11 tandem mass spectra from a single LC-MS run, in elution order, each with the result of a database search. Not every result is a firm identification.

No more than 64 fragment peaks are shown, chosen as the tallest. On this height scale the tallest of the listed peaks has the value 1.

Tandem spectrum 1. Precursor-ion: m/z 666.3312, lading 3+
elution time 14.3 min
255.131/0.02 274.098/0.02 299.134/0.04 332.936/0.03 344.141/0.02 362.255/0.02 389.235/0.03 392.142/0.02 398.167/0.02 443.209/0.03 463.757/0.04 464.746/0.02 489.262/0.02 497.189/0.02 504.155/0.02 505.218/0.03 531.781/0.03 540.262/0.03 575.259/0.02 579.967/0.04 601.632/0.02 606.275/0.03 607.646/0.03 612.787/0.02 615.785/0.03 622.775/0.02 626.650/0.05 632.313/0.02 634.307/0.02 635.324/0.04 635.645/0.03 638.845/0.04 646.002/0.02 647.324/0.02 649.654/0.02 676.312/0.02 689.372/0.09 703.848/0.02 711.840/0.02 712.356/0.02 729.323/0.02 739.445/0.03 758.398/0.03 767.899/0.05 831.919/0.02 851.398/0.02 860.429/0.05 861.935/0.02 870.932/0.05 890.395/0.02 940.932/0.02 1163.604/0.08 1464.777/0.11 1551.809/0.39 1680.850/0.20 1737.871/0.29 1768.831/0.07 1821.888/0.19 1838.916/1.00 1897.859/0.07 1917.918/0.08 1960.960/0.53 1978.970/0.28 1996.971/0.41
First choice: GTTGESSTLTHGEHLQTIK
Estimated probability: 99%
Marked peaks: 299.134 -> b4-H2O, 531.781 -> y9++, 638.845 -> y11++, 647.324 -> y18+++, 689.372 -> y12++, 739.445 -> y6, 767.899 -> y14-NH3++, 831.919 -> y15-H2O++, 860.429 -> y16-H2O++, 1163.604 -> y10, 1464.777 -> y13, 1551.809 -> y14, 1680.850 -> y15, 1737.871 -> y16, 1821.888 -> y17-NH3, 1838.916 -> y17

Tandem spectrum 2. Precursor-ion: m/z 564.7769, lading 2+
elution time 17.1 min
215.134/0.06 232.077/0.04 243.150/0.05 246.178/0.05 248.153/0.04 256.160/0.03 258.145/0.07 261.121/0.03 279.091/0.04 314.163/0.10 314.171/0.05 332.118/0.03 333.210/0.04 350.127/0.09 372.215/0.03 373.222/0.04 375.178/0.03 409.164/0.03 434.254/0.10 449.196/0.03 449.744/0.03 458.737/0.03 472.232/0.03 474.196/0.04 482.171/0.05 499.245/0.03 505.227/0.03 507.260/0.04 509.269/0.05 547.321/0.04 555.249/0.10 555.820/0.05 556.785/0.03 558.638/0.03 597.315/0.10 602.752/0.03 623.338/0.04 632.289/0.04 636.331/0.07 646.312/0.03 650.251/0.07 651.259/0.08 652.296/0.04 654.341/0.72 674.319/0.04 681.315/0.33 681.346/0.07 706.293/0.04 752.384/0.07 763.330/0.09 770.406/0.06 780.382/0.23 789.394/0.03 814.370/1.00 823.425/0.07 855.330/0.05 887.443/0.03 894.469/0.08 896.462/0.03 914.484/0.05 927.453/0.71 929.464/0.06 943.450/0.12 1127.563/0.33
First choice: AELC(cam)GYTSVK isolated at M+1
Estimated probability: 99%
Marked peaks: 246.178 -> y2, 314.171 -> b3, 333.210 -> y3, 434.254 -> y4, 474.196 -> b4, 597.315 -> y5, 636.331 -> y6-H2O, 654.341 -> y6, 814.370 -> y7, 927.453 -> y8

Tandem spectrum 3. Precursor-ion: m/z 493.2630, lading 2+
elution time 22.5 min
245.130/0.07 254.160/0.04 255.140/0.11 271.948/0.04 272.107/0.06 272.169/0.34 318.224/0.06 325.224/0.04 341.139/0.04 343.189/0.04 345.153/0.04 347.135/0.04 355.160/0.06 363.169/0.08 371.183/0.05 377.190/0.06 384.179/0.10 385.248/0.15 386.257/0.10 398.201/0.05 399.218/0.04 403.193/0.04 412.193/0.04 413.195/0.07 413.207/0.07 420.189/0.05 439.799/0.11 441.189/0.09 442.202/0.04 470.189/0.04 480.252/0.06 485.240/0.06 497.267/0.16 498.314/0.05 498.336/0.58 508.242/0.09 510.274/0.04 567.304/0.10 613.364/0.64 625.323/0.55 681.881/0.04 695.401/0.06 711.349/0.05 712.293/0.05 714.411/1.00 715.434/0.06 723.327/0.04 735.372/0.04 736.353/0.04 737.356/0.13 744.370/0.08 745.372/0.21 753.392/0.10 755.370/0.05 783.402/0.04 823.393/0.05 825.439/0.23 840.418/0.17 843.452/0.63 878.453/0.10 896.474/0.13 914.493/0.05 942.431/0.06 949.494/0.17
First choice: AAETDIIPR
Estimated probability: 99%
Marked peaks: 254.160 -> y2-H2O, 255.140 -> y2-NH3, 272.169 -> y2, 355.160 -> b4-H2O, 385.248 -> y3, 470.189 -> b5-H2O, 498.336 -> y4, 613.364 -> y5, 714.411 -> y6, 825.439 -> y7-H2O, 843.452 -> y7, 896.474 -> y8-H2O, 914.493 -> y8

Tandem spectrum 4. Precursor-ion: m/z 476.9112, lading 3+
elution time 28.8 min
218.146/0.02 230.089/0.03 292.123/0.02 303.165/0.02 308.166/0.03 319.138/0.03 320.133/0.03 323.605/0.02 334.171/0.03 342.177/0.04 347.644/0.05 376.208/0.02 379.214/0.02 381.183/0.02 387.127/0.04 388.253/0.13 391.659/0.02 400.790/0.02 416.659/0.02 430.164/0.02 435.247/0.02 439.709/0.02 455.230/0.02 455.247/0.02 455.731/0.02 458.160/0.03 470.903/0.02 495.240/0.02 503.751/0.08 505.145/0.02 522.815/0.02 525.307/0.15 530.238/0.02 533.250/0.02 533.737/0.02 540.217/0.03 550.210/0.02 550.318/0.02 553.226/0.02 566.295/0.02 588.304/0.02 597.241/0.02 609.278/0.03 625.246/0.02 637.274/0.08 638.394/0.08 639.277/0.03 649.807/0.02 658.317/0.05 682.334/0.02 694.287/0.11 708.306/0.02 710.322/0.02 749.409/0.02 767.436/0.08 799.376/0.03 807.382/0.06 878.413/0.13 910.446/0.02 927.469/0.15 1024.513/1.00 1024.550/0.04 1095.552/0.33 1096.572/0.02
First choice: IGYAPC(cam)ELHGIAK
Estimated probability: 99%
Marked peaks: 218.146 -> y2, 334.171 -> b3, 387.127 -> int PC(cam)E, 388.253 -> y4, 455.230 -> y8-H2O++, 455.731 -> y8-NH3++, 470.903 -> precursor-H2O+++, 503.751 -> y9-H2O++, 525.307 -> y5, 540.217 -> int C(cam)ELH, 637.274 -> int PC(cam)ELH, 638.394 -> y6, 649.807 -> y12-NH3++, 658.317 -> y12++, 694.287 -> int PC(cam)ELHG, 749.409 -> y7-H2O, 767.436 -> y7, 910.446 -> y8-NH3, 927.469 -> y8, 1024.513 -> y9, 1095.552 -> y10

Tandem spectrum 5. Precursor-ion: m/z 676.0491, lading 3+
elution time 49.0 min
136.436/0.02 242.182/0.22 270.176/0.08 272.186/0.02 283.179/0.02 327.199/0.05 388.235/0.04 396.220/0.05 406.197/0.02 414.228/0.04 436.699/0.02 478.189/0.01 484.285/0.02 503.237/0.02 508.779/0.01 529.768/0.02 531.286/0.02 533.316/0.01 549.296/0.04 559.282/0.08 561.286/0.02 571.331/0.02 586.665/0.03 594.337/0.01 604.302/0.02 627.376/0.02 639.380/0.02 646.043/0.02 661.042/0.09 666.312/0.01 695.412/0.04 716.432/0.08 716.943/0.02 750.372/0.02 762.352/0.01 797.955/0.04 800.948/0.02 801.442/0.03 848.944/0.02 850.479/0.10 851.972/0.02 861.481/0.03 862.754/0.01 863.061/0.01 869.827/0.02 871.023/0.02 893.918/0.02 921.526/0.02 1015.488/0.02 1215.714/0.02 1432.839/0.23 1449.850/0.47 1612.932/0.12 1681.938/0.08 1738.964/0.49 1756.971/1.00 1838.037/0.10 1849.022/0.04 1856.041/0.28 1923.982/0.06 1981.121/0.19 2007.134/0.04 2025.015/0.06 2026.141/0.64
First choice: (cam)-LVGSYPVIGIRPTIDGRR
Estimated probability: 40%
Marked peaks: 242.182 -> a2, 270.176 -> b2, 327.199 -> b3, 388.235 -> y3, 396.220 -> b4-H2O, 414.228 -> b4, 533.316 -> y9-H2O++, 559.282 -> b5-H2O, 627.376 -> y11++, 716.432 -> y13-H2O++, 797.955 -> y14-H2O++, 850.479 -> y15++, 1432.839 -> y13-NH3, 1449.850 -> y13, 1612.932 -> y14, 1681.938 -> y15-H2O, 1738.964 -> y16-H2O, 1756.971 -> y16, 1838.037 -> y17-H2O, 1856.041 -> y17, 2026.141 -> precursor

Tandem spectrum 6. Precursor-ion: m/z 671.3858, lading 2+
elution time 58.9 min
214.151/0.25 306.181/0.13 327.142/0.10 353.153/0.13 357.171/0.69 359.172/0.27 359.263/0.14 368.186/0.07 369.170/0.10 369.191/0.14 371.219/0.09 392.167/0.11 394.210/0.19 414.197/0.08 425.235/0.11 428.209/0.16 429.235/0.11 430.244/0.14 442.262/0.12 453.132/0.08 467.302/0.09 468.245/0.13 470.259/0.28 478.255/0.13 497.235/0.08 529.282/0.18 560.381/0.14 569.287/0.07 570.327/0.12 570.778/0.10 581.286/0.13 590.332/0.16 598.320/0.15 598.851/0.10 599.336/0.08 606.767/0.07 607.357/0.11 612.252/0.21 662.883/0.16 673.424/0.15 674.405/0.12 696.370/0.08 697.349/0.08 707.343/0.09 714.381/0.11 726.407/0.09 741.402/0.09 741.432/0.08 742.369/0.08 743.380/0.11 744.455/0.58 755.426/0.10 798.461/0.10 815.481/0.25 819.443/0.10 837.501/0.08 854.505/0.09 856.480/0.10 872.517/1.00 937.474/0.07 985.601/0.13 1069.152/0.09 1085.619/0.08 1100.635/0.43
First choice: (cam)-AIDLGAANSLLVK
Estimated probability: 90%
Marked peaks: 214.151 -> a2, 357.171 -> b3, 359.263 -> y3, 442.262 -> a4, 470.259 -> b4, 570.327 -> a6, 598.320 -> b6, 598.851 -> y12-NH3++, 607.357 -> y12++, 662.883 -> precursor-NH3++, 673.424 -> y6, 744.455 -> y7, 798.461 -> y8-NH3, 854.505 -> y9-H2O, 872.517 -> y9, 985.601 -> y10, 1100.635 -> y11

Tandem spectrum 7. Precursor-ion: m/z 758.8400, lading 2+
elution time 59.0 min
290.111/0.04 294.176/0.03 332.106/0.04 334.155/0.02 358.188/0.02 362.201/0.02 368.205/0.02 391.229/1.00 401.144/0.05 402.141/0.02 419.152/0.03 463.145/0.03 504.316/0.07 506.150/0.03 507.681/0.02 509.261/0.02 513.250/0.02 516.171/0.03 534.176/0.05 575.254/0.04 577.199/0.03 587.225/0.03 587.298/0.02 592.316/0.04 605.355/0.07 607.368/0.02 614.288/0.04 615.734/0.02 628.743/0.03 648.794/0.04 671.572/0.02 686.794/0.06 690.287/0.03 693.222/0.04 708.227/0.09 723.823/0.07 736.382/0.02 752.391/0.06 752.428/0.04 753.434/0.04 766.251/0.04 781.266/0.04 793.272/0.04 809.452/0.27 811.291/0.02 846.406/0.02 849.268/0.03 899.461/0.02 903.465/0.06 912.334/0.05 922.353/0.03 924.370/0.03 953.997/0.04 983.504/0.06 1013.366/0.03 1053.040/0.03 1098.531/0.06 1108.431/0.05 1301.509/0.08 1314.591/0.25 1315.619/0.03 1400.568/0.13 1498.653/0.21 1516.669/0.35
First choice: no confident match

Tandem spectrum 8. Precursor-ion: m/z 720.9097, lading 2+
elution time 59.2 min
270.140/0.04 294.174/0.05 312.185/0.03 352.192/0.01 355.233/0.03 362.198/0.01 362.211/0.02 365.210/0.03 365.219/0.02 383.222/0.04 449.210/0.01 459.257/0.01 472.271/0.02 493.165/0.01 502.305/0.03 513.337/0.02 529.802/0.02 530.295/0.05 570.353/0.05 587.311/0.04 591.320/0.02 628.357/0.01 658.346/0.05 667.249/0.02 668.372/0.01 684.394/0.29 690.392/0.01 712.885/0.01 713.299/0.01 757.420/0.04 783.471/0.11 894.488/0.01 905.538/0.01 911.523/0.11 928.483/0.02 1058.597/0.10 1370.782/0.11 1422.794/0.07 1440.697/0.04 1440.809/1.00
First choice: APTLFQVNGPVGLK
Estimated probability: 99%
Marked peaks: 270.140 -> b3, 355.233 -> a4, 365.219 -> b4-H2O, 383.222 -> b4, 459.257 -> int PTLF, 513.337 -> y5, 529.802 -> y10++, 530.295 -> b5, 570.353 -> y6, 587.311 -> int PTLFQ, 628.357 -> y12-NH3++, 658.346 -> b6, 684.394 -> y7, 757.420 -> b7, 783.471 -> y8, 894.488 -> y9-NH3, 911.523 -> y9, 928.483 -> b9, 1058.597 -> y10, 1440.809 -> precursor

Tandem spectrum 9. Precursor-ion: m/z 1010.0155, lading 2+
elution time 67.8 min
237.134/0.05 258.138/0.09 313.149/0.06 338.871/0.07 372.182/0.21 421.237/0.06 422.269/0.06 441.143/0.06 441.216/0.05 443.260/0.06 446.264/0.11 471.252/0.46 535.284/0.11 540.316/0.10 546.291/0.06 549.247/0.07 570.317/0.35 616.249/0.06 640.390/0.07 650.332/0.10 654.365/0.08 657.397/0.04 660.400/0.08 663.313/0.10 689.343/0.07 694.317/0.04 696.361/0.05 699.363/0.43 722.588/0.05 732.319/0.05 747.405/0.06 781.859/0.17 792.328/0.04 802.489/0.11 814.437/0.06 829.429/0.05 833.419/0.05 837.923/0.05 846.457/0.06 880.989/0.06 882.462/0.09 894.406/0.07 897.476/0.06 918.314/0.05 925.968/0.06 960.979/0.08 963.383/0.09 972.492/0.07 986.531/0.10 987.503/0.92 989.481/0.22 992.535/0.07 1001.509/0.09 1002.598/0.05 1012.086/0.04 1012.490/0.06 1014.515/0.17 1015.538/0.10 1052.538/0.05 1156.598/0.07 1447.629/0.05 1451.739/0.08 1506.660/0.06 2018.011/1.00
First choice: (cam)-LSNVVEFSVPLNGC(cam)GTIR
Estimated probability: 40%
Marked peaks: 258.138 -> b2, 372.182 -> b3, 446.264 -> y4, 471.252 -> b4, 535.284 -> y10-NH3++, 570.317 -> b5, 663.313 -> y6, 699.363 -> b6, 987.503 -> y9, 1001.509 -> precursor-NH3++, 1014.515 -> b9-H2O

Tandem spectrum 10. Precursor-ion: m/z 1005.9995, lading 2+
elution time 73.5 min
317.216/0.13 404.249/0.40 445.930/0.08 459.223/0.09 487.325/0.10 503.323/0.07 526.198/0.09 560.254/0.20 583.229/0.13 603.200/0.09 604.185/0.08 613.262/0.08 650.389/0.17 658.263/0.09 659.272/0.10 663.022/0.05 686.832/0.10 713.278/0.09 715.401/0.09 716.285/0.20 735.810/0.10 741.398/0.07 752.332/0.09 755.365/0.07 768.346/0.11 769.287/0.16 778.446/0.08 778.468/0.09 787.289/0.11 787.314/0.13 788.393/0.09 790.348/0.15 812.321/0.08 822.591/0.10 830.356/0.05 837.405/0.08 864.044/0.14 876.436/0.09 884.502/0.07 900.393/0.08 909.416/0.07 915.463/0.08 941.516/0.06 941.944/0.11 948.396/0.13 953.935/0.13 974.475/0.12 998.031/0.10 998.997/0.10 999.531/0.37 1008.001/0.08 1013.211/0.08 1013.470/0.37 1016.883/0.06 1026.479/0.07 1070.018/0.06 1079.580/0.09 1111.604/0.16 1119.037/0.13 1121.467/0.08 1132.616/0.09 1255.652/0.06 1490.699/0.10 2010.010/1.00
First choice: ALDEDNEIIGYQFVSLGK
Estimated probability: 99%
Marked peaks: 317.216 -> y3, 404.249 -> y4, 503.323 -> y5, 650.389 -> y6, 658.263 -> b6, 769.287 -> b7-H2O, 778.446 -> y7, 787.314 -> b7, 900.393 -> b8, 941.516 -> y8, 1013.470 -> b9, 1111.604 -> y10, 1490.699 -> b13-H2O

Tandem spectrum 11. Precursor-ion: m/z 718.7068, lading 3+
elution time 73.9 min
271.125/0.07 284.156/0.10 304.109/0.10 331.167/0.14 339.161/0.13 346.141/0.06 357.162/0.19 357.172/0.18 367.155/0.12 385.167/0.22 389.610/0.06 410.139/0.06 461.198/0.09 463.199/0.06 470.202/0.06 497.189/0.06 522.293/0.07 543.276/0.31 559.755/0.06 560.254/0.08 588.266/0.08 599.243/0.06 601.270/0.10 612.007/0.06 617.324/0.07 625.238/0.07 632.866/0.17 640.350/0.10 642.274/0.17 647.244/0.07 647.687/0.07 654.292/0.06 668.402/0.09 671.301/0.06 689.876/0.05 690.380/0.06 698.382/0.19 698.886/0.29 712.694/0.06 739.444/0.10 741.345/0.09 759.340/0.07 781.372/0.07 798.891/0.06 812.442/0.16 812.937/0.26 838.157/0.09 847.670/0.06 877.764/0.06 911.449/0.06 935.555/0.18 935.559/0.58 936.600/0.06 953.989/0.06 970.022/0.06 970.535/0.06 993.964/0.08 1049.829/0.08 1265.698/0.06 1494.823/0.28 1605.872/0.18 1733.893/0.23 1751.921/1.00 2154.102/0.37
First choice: ESSVQEVMDLTPVAHLSAIK
Estimated probability: 90%
Marked peaks: 304.109 -> b3, 339.161 -> int VQE-H2O, 346.141 -> int VMD, 357.172 -> int VQE, 385.167 -> b4-H2O, 632.866 -> y12++, 642.274 -> b6-H2O, 668.402 -> y6, 689.876 -> y13-NH3++, 690.380 -> y13-NH3++ 13C, 698.382 -> y13++, 698.886 -> y13++ 13C, 712.694 -> precursor-H2O+++, 739.444 -> y7, 741.345 -> b7-H2O, 759.340 -> b7, 812.442 -> y15++, 812.937 -> y15++ 13C, 935.559 -> y9, 1494.823 -> y14, 1605.872 -> y15-H2O, 1733.893 -> y16-H2O, 1751.921 -> y16, 2154.102 -> precursor

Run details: Protease used: trypsin.